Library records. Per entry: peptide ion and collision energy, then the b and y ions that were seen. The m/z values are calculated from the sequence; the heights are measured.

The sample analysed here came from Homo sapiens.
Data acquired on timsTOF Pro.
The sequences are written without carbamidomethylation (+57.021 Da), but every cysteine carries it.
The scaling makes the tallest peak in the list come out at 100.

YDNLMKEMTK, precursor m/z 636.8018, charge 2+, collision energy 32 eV
{506.2245, 12} <b4>
{508.2436, 31} <y4>
{636.3385, 100} <y5>
{637.2650, 9} <b5>
{1109.5330, 18} <y9>

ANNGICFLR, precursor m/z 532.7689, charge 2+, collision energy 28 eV
{288.2030, 100} <y2>
{435.2714, 51} <y3>
{595.3021, 69} <y4>
{708.3862, 54} <y5>
{765.4076, 56} <y6>
{879.4506, 66} <y7>
{993.4935, 33} <y8>

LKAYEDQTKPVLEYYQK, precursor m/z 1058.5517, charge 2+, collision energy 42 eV
{476.2867, 36} <b4>
{601.2980, 34} <y4>
{720.3563, 91} <b6>
{949.4625, 40} <b8>
{1039.5459, 79} <y8>
{1077.5575, 59} <b9>
{1268.6885, 100} <y10>
{1396.7471, 16} <y11>
{1678.8687, 16} <b14>

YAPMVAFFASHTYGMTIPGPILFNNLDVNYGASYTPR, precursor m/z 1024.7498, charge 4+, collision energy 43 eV
{373.2194, 71} <y3>
{536.2827, 52} <y4>
{562.2694, 75} <b5>
{623.3148, 82} <y5>
{633.3065, 82} <b6>
{751.3734, 38} <y7>
{914.4366, 29} <y8>
{1021.9788, 69} <b19++>
{1027.5208, 98} <y18++>
{1028.4796, 43} <y9>
{1104.5579, 100} <y20++>
{1127.5480, 28} <y10>
{1242.5750, 45} <y11>
{1305.6547, 23} <y24++>

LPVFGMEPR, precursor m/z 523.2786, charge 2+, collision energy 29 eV
{211.1441, 40} <b2>
{272.1717, 32} <y2>
{310.2125, 58} <b3>
{401.2143, 40} <y3>
{457.2809, 45} <b4>
{532.2548, 19} <y4>
{589.2762, 43} <y5>
{645.3429, 27} <b6>
{736.3447, 100} <y6>
{774.3855, 17} <b7>
{835.4131, 53} <y7>
{932.4658, 37} <y8>

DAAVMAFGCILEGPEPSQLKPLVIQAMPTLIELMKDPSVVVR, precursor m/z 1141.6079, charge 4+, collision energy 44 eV
{258.1085, 69} <b3>
{357.1768, 57} <b4>
{488.2173, 52} <b5>
{559.2545, 100} <b6>
{656.4090, 36} <y6>
{706.3229, 79} <b7>
{763.3444, 38} <b8>
{800.4606, 43} <y14++>
{923.3750, 81} <b9>
{950.0258, 95} <y17++>
{1014.0551, 48} <y18++>
{1030.5714, 31} <y9>
{1036.4591, 34} <b10>
{1143.6554, 83} <y10>
{1149.5431, 19} <b11>
{1176.6733, 36} <y21++>
{1225.1997, 43} <y22++>
{1278.5857, 16} <b12>
{1335.6072, 17} <b13>
{1501.8608, 79} <y27++>
{1696.9666, 55} <y15>

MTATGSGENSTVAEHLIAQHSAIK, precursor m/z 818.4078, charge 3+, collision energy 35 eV
{278.1661, 74} <y5++>
{418.2660, 53} <y4>
{434.2560, 56} <y8++>
{623.8488, 100} <y11++>
{659.3673, 36} <y12++>
{754.4206, 14} <y7>
{859.9628, 50} <y16++>
{867.5047, 9} <y8>
{952.9949, 56} <y18++>
{996.5109, 39} <y19++>
{1025.0216, 43} <y20++>
{1075.5454, 93} <y21++>
{1111.0640, 52} <y22++>
{1161.5879, 23} <y23++>

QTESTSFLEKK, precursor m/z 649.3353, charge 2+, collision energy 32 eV
{230.1135, 100} <b2>
{275.2078, 72} <y2>
{404.2504, 63} <y3>
{751.4349, 39} <y6>
{852.4825, 48} <y7>
{939.5146, 39} <y8>
{1068.5571, 100} <y9>
{1151.5579, 33} <b10>
{1169.6049, 22} <y10>

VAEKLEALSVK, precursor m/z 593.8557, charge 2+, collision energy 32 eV
{246.1812, 67} <y2>
{300.1554, 95} <b3>
{333.2133, 100} <y3>
{428.2504, 20} <b4>
{446.2973, 44} <y4>
{517.3344, 52} <y5>
{541.3344, 39} <b5>
{646.3770, 56} <y6>
{670.3770, 38} <b6>
{741.4141, 11} <b7>
{759.4611, 79} <y7>
{887.5560, 20} <y8>
{941.5302, 40} <b9>
{1016.5986, 57} <y9>
{1087.6357, 36} <y10>